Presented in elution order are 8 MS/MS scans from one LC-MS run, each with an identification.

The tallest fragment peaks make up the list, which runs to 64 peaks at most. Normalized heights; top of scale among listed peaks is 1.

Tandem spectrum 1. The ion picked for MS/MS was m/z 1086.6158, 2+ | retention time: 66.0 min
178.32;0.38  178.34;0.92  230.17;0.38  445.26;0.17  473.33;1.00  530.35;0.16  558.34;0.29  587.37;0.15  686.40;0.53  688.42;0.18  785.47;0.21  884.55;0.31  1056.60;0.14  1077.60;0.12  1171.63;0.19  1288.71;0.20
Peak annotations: intact tag at 230.17, b3 at 445.26, y2 at 473.33, a4 at 530.35, b4 at 558.34, y3 at 587.37, b5 at 686.40, y4 at 688.42, b6 at 785.47, b7 at 884.55, b9 at 1056.60, prec-H2O 2+ at 1077.60, b10 at 1171.63, y10 at 1288.71
Call: [TMT6plex]-SAGIQVVGDDLTVTNPK[TMT6plex] - secure

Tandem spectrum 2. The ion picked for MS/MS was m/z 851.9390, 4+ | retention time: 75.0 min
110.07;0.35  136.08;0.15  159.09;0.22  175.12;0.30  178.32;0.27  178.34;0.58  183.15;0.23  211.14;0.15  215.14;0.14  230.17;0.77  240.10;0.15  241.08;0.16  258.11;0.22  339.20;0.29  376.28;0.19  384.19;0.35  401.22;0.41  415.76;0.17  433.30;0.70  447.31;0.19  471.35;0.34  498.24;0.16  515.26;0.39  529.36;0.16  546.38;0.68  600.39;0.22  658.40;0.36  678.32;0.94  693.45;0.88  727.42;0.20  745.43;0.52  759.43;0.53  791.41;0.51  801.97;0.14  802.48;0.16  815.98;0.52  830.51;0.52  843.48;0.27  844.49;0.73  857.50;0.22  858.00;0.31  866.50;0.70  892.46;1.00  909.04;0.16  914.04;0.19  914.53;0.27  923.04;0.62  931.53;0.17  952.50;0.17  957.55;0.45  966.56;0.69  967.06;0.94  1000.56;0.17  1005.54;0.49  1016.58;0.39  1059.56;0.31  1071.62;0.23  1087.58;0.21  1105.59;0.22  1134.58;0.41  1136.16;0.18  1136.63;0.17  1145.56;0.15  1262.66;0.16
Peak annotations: H immonium at 110.07, W immonium at 159.09, intact tag at 230.17, y1 at 376.28, y5 2+ at 415.76, y2 at 433.30, y3-NH3 at 529.36, y3 at 546.38, y4 at 693.45, y5 at 830.51, b19 2+ at 1145.56
Call: SLVESVSSSPNK[TMT6plex]ESNEEEQVWHFLGK[TMT6plex] - probable

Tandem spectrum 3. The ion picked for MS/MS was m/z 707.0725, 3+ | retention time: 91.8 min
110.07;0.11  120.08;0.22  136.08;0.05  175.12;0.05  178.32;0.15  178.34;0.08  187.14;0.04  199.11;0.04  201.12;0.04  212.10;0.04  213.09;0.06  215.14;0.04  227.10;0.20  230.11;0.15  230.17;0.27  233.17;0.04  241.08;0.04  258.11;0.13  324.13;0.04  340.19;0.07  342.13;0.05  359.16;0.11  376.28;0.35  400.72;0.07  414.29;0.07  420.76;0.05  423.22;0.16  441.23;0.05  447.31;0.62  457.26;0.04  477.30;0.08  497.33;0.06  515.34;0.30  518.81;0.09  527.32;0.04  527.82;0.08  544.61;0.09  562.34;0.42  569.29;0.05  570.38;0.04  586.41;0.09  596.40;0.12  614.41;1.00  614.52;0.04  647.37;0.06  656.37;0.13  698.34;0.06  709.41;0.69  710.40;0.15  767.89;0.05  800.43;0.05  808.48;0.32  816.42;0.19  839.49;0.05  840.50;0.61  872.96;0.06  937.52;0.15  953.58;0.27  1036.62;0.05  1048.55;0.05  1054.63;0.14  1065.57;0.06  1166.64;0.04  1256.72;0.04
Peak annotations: F immonium at 120.08, int(LT-CO) at 187.14, int(PE-CO) at 199.11, int(TV) at 201.12, int(TQ-H2O) at 212.10, int(LT) at 215.14, int(PE) at 227.10, int(TQ) at 230.11, intact tag at 230.17, int(QQ[Deamidated]) at 258.11, int(PEL) at 340.19, int(TQQ[Deamidated]) at 359.16, y1 at 376.28, b2 at 414.29, int(PELT) at 441.23, y2 at 447.31, b3-H2O at 497.33, b3 at 515.34, y3 at 562.34, int(PELTQ) at 569.29, a4 at 586.41, b4-H2O at 596.40, b4 at 614.41, y4 at 709.41, y5 at 808.48, b6 at 840.50, y6 at 937.52, b7 at 953.58, b8-H2O at 1036.62, y7-NH3 at 1048.55, b8 at 1054.63, y7 at 1065.57
Call: [TMT6plex]-ALTVPELTQQ[Deamidated]VFDAK[TMT6plex] - secure

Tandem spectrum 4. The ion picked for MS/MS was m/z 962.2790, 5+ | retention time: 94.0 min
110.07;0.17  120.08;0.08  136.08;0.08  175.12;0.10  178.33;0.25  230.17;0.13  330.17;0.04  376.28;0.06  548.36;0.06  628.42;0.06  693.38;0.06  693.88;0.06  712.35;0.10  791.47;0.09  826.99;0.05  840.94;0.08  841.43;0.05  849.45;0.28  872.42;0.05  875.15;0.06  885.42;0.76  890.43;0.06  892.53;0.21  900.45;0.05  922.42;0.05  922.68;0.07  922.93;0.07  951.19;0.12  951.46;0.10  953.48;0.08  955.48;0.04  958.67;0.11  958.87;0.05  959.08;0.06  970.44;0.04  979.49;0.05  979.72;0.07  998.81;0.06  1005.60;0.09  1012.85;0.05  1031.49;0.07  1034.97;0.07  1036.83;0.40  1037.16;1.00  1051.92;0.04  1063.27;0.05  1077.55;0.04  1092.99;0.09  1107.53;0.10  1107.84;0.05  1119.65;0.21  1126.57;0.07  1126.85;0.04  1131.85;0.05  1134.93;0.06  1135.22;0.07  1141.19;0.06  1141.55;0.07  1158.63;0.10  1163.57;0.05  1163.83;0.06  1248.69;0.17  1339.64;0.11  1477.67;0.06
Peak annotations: H immonium at 110.07, F immonium at 120.08, Y immonium at 136.08, y1 at 175.12, intact tag at 230.17, y5 at 628.42, y11 2+ at 693.38, y11 2+ M+1 at 693.88, b4 at 712.35, y6 at 791.47, y14-NH3 2+ at 840.94, y14 2+ at 849.45, b13 2+ at 885.42, y7 at 892.53, b20 3+ at 900.45, b6 at 970.44, y8 at 1005.60, y24 3+ at 1012.85, b16 2+ at 1034.97, b23 3+ at 1036.83, b23 3+ M+1 at 1037.16, y9 at 1119.65, y10 at 1248.69
Call: [TMT6plex]-GYFDEEMNRVLADPSDDTK[TMT6plex]GFFDPNTHENLTYVQLLR via the M+2 peak - probable

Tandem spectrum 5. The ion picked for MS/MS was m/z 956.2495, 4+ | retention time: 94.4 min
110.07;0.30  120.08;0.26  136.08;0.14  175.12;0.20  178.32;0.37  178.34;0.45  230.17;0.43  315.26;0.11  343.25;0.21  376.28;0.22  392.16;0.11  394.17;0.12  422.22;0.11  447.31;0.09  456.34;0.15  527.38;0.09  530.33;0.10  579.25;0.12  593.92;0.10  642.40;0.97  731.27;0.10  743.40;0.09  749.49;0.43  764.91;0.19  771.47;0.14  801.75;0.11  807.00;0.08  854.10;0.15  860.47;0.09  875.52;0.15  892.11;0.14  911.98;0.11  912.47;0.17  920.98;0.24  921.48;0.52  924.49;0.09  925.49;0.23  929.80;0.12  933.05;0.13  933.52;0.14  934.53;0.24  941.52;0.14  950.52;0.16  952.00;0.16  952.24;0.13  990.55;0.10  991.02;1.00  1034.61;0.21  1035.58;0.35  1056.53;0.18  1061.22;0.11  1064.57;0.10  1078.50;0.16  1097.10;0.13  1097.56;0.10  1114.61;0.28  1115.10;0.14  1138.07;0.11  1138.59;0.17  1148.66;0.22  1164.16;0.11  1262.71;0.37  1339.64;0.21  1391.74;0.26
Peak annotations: H immonium at 110.07, F immonium at 120.08, Y immonium at 136.08, y1 at 175.12, intact tag at 230.17, a1 at 315.26, b1 at 343.25, b2 at 456.34, b3 at 527.38, y4 at 530.33, int(PNTHE) at 579.25, b4 at 642.40, y12 2+ at 764.91, y6 at 771.47, y15-H2O 2+ at 911.98, y15-NH3 2+ at 912.47, y15 2+ at 920.98, y15 2+ M+1 at 921.48, b13-H2O 2+ at 924.49, b13 2+ at 933.52, y7 at 934.53, b7 at 941.52, b14 2+ at 991.02, y8 at 1035.58, b8 at 1056.53, b17-H2O 2+ at 1138.07, b17-NH3 2+ at 1138.59, y9 at 1148.66, y10 at 1262.71, y11 at 1391.74
Call: [TMT6plex]-ILADPSDDTK[TMT6plex]GFFDPNTHENLTYLQLLER via the M+1 peak - secure

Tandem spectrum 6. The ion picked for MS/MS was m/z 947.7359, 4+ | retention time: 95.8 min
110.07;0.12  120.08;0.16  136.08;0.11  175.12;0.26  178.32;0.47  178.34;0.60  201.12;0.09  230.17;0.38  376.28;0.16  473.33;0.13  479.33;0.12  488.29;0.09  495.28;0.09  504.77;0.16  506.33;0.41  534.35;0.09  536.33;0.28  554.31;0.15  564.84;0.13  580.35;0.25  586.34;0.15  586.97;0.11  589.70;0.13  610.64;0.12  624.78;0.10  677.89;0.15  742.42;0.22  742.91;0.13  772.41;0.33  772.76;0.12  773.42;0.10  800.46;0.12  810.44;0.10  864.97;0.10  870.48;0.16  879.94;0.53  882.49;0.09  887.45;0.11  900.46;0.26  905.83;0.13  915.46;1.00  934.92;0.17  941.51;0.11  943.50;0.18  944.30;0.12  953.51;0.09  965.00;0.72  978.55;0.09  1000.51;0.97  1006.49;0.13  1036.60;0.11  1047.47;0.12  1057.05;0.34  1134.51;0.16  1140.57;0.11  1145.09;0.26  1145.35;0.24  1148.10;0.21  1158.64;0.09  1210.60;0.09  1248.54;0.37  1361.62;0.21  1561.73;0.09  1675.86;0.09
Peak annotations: H immonium at 110.07, F immonium at 120.08, y1 at 175.12, int(LS) at 201.12, intact tag at 230.17, y4 at 488.29, b6 2+ at 536.33, b7 2+ at 564.84, b4 at 586.34, y10 2+ at 624.78, b9 2+ at 677.89, b10 2+ at 742.42, y6 at 772.41, b12 2+ at 879.94, y7 at 887.45, b13 2+ at 915.46, b14 2+ at 965.00, b15 2+ at 1000.51, y8 at 1047.47, b16 2+ at 1057.05, y9 at 1134.51, b18-H2O 2+ at 1148.10, y10 at 1248.54, y11 at 1361.62, y13 at 1561.73
Call: [TMT6plex]-GLADK[TMT6plex]QGPEEC[Carbamidomethyl]DAVALLSLINSC[Carbamidomethyl]DHFVVDR via the M+1 peak - secure

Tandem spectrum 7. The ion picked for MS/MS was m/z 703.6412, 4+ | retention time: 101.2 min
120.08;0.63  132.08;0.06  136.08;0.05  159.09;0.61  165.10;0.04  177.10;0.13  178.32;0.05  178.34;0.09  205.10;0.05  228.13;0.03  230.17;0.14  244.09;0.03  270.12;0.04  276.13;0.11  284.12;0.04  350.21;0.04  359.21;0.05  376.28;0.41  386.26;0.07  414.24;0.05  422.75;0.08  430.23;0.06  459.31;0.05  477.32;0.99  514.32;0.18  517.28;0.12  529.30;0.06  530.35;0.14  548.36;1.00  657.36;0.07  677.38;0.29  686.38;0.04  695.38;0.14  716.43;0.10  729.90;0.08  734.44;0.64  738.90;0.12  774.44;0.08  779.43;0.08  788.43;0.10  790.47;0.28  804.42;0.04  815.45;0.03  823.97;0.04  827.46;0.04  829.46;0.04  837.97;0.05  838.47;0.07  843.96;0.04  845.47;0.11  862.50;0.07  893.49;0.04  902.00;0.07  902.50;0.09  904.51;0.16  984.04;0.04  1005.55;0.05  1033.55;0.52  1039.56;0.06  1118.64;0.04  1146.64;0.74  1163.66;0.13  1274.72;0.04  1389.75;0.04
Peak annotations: F immonium at 120.08, Y immonium at 136.08, W immonium at 159.09, int(GF-CO) at 177.10, int(GF) at 205.10, int(VQ) at 228.13, intact tag at 230.17, int(NE) at 244.09, int(FQ) at 276.13, y4-NH3 2+ at 359.21, y1 at 376.28, y5-H2O 2+ at 422.75, y2-H2O at 459.31, y2 at 477.32, y3-H2O at 530.35, y3 at 548.36, b10-H2O 2+ at 686.38, b10 2+ at 695.38, y4-H2O at 716.43, b11-H2O 2+ at 729.90, y4 at 734.44, b11 2+ at 738.90, b12-H2O 2+ at 779.43, b12 2+ at 788.43, b13 2+ at 837.97, b13 2+ M+1 at 838.47, y5-NH3 at 845.47, y5 at 862.50, b15-NH3 2+ at 893.49, b15 2+ at 902.00, b15 2+ M+1 at 902.50, b17 2+ at 1039.56, b9 at 1274.72, b10 at 1389.75
Call: GVQYLNEIK[TMT6plex]DSVVAGFQWATK[TMT6plex] - secure

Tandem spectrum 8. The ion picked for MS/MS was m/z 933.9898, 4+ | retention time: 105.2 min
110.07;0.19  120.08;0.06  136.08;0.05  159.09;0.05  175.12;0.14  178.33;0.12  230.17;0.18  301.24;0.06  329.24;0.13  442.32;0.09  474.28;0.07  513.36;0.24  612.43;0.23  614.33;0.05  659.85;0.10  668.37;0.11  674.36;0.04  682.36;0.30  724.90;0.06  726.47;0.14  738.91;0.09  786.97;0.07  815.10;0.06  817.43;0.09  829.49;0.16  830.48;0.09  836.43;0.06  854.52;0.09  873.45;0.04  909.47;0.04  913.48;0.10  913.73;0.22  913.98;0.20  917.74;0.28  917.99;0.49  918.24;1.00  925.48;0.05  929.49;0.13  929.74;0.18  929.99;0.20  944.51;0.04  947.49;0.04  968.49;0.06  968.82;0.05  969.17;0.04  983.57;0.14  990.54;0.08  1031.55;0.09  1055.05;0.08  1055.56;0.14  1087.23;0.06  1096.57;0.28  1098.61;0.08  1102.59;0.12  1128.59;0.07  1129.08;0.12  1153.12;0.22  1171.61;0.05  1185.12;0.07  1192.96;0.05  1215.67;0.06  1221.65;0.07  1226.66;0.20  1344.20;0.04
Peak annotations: H immonium at 110.07, Y immonium at 136.08, W immonium at 159.09, y1 at 175.12, intact tag at 230.17, a1 at 301.24, b1 at 329.24, b2 at 442.32, y3 at 474.28, b3 at 513.36, b4 at 612.43, b10 2+ at 682.36, b5 at 726.47, b11 2+ at 738.91, y11 2+ at 786.97, y6 at 829.49, prec-CH4SO 4+ at 917.74, prec-CH4SO 4+ M+1 at 917.99, prec-CH4SO 4+ M+2 at 918.24, prec-NH3 4+ at 929.49, prec-NH3 4+ M+1 at 929.74, prec-NH3 4+ M+2 at 929.99, y7 at 944.51, b21 3+ at 968.49, b7 at 983.57, y14 2+ at 990.54, y8 at 1031.55, y15 2+ at 1055.05, y15 2+ M+1 at 1055.56, y16-CH4SO 2+ at 1096.57, y9 at 1102.59, y16 2+ at 1128.59, y16 2+ M+1 at 1129.08, y17-CH4SO 2+ at 1153.12, y17 2+ at 1185.12, y10 at 1215.67, b9 at 1226.66
Call: [TMT6plex]-VLAVNQENEHLM[Oxidation]EDYEK[TMT6plex]LASDLLEWIR via the M+1 peak - secure

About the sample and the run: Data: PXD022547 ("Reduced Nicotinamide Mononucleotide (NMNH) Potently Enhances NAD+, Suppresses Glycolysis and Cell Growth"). The material is from Homo sapiens. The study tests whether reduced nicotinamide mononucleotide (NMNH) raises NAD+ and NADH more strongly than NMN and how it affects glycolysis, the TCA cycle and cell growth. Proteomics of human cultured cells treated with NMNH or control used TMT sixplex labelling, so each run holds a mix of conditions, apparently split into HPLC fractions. Sample details: material: cultured cells. Proteins were proteolysed with trypsin. MS2 spectra: HCD, acquired on Orbitrap Fusion Lumos.